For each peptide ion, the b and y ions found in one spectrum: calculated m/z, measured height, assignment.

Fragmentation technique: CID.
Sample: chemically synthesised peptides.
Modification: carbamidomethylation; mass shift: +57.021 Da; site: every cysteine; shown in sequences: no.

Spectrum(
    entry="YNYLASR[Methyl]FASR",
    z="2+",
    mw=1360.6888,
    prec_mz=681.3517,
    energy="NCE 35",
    ms2={
    278.114: (100, "b2"),
    441.177: (73, "b3"),
    480.257: (70, "y4"),
    1187.584: (65, "b10"),
    1100.552: (32, "b9"),
    650.373: (28, "y5"),
    542.799: (25, "y9++"),
    882.447: (24, "b7"),
    625.298: (17, "b5"),
    333.188: (15, "y3"),
    599.820: (13, "y10++"),
    1029.515: (13, "b8"),
    441.727: (11, "b7++"),
    554.261: (11, "b4"),
    515.261: (10, "b8++"),
    262.151: (9, "y2"),
    461.267: (9, "y8++"),
    808.442: (9, "y7"),
    737.405: (7, "y6"),
    404.725: (6, "y7++"),
    550.780: (6, "b9++"),
    594.296: (6, "b10++"),
    921.526: (6, "y8"),
    1084.590: (6, "y9"),
    369.206: (5, "y6++"),
    712.330: (4, "b6"),
    325.690: (3, "y5++")
}
)

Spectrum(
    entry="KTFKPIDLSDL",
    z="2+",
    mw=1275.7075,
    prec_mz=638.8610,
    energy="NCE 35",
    ms2={
    573.314: (100, "b10++"),
    772.409: (29, "y7"),
    1148.620: (27, "y10"),
    505.313: (24, "b4"),
    830.477: (21, "b7"),
    943.561: (18, "b8"),
    715.450: (13, "b6"),
    1030.593: (10, "b9"),
    1047.572: (10, "y9"),
    447.245: (7, "y4"),
    515.800: (7, "b9++"),
    247.129: (5, "y2"),
    334.161: (5, "y3"),
    472.284: (5, "b8++"),
    900.504: (5, "y8"),
    377.218: (4, "b3"),
    574.814: (4, "y10++"),
    562.272: (3, "y5"),
    230.150: (2, "b2"),
    602.366: (2, "b5"),
    1145.620: (2, "b10"),
    450.755: (1, "y8++")
}
)

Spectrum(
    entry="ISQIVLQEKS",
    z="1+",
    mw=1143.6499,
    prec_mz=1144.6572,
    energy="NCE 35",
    ms2={
    911.520: (100, "b8"),
    1039.615: (51, "b9"),
    604.330: (41, "y5"),
    654.419: (41, "b6"),
    541.334: (40, "b5"),
    782.477: (35, "b7"),
    703.398: (25, "y6"),
    816.483: (13, "y7"),
    491.246: (11, "y4"),
    442.266: (10, "b4"),
    944.541: (9, "y8"),
    329.182: (6, "b3"),
    1031.573: (6, "y9"),
    363.187: (2, "y3")
}
)

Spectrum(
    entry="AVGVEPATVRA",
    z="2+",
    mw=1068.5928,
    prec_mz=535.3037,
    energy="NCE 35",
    ms2={
    614.362: (100, "y6"),
    743.405: (71, "y7"),
    456.245: (35, "b5"),
    899.495: (34, "y9"),
    327.203: (20, "b4"),
    450.251: (15, "y9++"),
    490.780: (12, "b10++"),
    228.134: (7, "b3"),
    842.473: (7, "y8"),
    421.740: (6, "y8++"),
    171.113: (5, "b2"),
    517.309: (5, "y5"),
    372.206: (4, "y7++"),
    446.272: (4, "y4"),
    725.383: (4, "b8"),
    824.451: (4, "b9"),
    246.156: (3, "y2"),
    307.685: (3, "y6++"),
    345.224: (3, "y3"),
    499.785: (3, "y10++"),
    624.335: (2, "b7")
}
)